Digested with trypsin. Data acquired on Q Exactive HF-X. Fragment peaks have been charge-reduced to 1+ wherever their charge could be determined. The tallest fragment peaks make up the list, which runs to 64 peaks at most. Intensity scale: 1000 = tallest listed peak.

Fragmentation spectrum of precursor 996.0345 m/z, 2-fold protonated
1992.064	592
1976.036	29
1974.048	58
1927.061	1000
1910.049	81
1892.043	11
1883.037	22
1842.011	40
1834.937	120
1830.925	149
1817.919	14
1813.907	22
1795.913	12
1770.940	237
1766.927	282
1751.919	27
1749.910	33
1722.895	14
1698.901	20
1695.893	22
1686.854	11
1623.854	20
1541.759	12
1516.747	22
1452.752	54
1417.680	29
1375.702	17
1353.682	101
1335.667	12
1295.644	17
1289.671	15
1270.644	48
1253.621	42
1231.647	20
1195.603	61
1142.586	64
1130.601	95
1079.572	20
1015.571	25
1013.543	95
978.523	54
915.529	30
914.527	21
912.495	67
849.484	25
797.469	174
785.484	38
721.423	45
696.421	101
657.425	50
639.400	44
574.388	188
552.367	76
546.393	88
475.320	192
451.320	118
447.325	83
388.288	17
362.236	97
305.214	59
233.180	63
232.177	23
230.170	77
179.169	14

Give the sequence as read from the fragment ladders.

The precursor's neutral mass is 1990.054 Da, given m/z 996.0345 and charge 2+.

y series, read from the C-terminus, starting from water plus a proton (19.018):
y1 451.320: +432.302 = K(+304.21)
y2 552.367: +101.047 = T
y3 639.400: +87.033 = S
y4 696.421: +57.021 = G
y5 797.469: +101.048 = T
y6 912.495: +115.026 = D
y7 1013.543: +101.048 = T
y8 1142.586: +129.043 = E
y9 1270.644: +128.058 = Q
y10 1417.680: +147.036 = M(+15.99)
y11 1516.747: +99.067 = V
From the final y ion to the full peptide (MH+): 474.31 = possibly A + V, or G + L/I, after taking off the terminal +304.21

Take a proton (1.007) as the start and read the b series from the N-terminus:
b1 362.236: +361.229 = G with the terminal +304.21
b2 475.320: +113.084 = L/I
b3 574.388: +99.068 = V
b4 721.423: +147.035 = M(+15.99)
b5 849.484: +128.061 = Q
b6 978.523: +129.039 = E
b7 1079.572: +101.049 = T
b9 1295.644: +216.072 = possibly D + T, or E + S

The matching sequence is (tmtpro)-GIVM(ox)QETDTGSTK(tmtpro), which has a calculated mass of 1990.054 Da. Telling L from I takes more than these masses.

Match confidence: firm
Fragment annotation: {"intact tag": 305.214, "b1": 362.236, "a2": 447.325, "y1": 451.320, "b2": 475.320, "a3": 546.393, "y2": 552.367, "b3": 574.388, "y3": 639.400, "b4-CH4SO": 657.425, "y4": 696.421, "b4": 721.423, "b5-CH4SO": 785.484, "y5": 797.469, "b5": 849.484, "y6": 912.495, "b6-CH4SO": 914.527, "b6": 978.523, "y7": 1013.543, "b7-CH4SO": 1015.571, "b7": 1079.572, "b8-CH4SO": 1130.601, "y8": 1142.586, "b9-CH4SO": 1231.647, "y9-NH3": 1253.621, "y9": 1270.644, "b9": 1295.644, "y10-CH4SO": 1353.682, "b11-CH4SO": 1375.702, "y10": 1417.680, "y11-CH4SO": 1452.752, "y11": 1516.747}